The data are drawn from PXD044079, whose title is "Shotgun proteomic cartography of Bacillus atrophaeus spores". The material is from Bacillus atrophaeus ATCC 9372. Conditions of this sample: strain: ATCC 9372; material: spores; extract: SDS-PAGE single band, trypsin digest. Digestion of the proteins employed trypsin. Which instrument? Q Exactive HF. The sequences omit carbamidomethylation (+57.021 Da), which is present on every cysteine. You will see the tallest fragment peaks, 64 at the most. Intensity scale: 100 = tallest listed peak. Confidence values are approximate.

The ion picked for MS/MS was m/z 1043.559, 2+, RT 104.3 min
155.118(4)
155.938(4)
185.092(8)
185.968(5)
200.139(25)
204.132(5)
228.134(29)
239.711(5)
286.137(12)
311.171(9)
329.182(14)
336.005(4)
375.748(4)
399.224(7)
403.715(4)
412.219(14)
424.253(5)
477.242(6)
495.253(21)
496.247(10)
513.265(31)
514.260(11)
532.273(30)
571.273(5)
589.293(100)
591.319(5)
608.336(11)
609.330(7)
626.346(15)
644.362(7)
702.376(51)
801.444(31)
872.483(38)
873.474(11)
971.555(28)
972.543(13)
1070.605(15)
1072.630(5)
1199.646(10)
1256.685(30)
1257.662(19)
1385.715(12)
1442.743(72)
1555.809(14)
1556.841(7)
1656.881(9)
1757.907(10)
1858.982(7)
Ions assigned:
204.13: y_2
532.27: y_6
589.29: y_7
702.38: y_8
801.44: y_9
872.48: y_10
971.56: y_11
1070.61: y_12
1199.65: y_13
1256.69: y_14
1385.72: y_15
1442.74: y_16
1555.81: y_17
1656.88: y_18
1757.91: y_19
1858.98: y_20
228.13: b_2
329.18: b_3
644.36: b_6
571.27: y_7-H2O
591.32: y_13-H2O^2
311.17: b_3-H2O
412.22: b_4-H2O
513.27: b_5-H2O
514.26: b_5-NH3
626.35: b_6-H2O
200.14: a_2
185.09: internal-PS
286.14: internal-GEV
399.22: internal-EVVA
Rank 1: NITTTIGEGEVVAVIGPSGSGK
Confidence in the match: very high
Theoretical neutral mass: 2085.0954 Da
Bond coverage: 16 of 21
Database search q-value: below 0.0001
Protein's organism: Bacillus atrophaeus
Neutral mass: 2085.103 Da
Order not shown by the fragments: N1-I2, P17-S20, G21-K22